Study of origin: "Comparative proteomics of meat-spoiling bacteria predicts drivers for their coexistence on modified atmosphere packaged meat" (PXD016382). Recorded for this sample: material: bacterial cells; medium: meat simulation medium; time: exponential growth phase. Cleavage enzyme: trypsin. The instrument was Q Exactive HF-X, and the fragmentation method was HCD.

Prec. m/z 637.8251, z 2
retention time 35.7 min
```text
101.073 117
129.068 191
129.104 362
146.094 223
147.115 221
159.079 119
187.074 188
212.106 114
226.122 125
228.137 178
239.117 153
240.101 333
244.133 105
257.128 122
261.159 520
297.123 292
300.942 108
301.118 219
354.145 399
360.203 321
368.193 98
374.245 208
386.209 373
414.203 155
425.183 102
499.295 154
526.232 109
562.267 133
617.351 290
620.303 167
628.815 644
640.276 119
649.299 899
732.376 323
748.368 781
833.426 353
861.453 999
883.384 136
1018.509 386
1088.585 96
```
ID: GEGGILVSSDGQR [strong]
PTMs: none
Molecular formula: C51H87N17O21
Calculated mass: 1273.6262 Da
Precursor mass error: +7.4 ppm
Matched intensity: 42%
Backbone bonds with an ion: 7 of 12
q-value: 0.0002
Measured neutral mass: 1273.636 Da
Order not shown by the fragments: G1-E2, S9-D10, G11-R13
Annotated peaks:
mz,ion
861.45,y8
649.30,y6
748.37,y7
386.21,a5
360.20,y3
301.12,b4
187.07,b2
228.14,int GGI
414.20,b5
562.27,y5
159.08,a2
101.07,Imm-Q
1088.59,y11